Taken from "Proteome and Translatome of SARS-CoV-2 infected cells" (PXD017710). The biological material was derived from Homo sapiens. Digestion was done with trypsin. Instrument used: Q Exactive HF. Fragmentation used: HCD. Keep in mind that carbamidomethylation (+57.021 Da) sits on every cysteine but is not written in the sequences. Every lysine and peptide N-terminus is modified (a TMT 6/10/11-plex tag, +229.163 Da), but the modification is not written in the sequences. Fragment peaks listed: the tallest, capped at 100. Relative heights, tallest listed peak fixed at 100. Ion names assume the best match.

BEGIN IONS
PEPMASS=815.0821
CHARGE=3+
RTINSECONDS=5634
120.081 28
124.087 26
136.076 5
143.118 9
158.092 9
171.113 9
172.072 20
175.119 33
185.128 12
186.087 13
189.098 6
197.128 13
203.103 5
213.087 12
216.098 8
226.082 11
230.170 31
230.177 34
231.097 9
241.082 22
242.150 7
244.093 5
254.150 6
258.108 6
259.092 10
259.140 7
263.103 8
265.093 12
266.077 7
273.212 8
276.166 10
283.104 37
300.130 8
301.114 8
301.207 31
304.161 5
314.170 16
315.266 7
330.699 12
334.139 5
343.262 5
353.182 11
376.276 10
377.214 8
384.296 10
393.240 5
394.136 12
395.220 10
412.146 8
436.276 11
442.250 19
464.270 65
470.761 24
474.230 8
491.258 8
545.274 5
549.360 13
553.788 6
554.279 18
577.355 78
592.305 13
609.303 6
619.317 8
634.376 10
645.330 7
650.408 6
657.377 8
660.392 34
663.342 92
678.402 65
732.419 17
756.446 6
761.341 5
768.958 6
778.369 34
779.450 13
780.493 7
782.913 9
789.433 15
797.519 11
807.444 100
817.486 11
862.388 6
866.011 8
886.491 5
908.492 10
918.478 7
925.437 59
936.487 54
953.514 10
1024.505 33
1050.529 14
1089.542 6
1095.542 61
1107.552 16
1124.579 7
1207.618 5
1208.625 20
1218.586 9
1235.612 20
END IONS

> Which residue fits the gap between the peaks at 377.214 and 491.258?
Measured gap 114.044 versus residue mass 114.043: a match to asparagine (N).

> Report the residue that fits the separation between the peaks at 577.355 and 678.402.
Measured gap 101.047 versus residue mass 101.048: a match to threonine (T).

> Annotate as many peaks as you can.
- y1+ +R, 175.12
- y2+ +T, 276.17
- y3+ +T, 377.21
- y4+ +N, 491.26
- y5+ +T, 592.31
- y6+ +A, 663.34
- y7+ +D, 778.37
- y8+ +F, 925.44
- y9+ +V, 1024.51
- y10+ +A, 1095.54
- y11+ +I, 1208.63
- b1+ +A, 301.21
- b2+ +Y, 464.27
- b3+ +L, 577.36
- b4+ +T, 678.40
- b5+ +E, 807.44
- b6+ +E, 936.49
- b7+ +N, 1050.53
- b8+ +G, 1107.55
- b9+ +Q, 1235.61
- y1-NH3+, 158.09
- y2-NH3+, 259.14
- y4-NH3+, 474.23
- y6-H2O+, 645.33
- y7-NH3+, 761.34
- b4-H2O+, 660.39
- b5-H2O+, 789.43
- b6-H2O+, 918.48
- b8-H2O+, 1089.54
- b9-NH3+, 1218.59
- a1+, 273.21
- a2+, 436.28
- a3+, 549.36
- a4+, 650.41
- a5+, 779.45
- a6+, 908.49
- a9+, 1207.62
- internal AV-CO, 143.12
- internal AV, 171.11
- internal NG, 172.07
- internal IA, 185.13
- internal GQ, 186.09
- internal TT, 203.10
- internal TE-H2O, 213.09
- internal TN, 216.10
- internal EN-H2O, 226.08
- internal TE, 231.10
- internal EE-H2O, 241.08
- internal QI, 242.15
- internal EN, 244.09
- internal EE, 259.09
- internal FD, 263.10
- internal ENG-H2O, 283.10
- internal NGQ, 300.13
- internal ENG, 301.11
- internal FDA, 334.14
- F immonium, 120.08
- Y immonium, 136.08
- whole tag, 230.17

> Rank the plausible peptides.
AYLTEENGQIAVFDATNTTR, probability 0.99

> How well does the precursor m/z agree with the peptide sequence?
The calculated m/z is 815.0816, so the error is +0.6 ppm.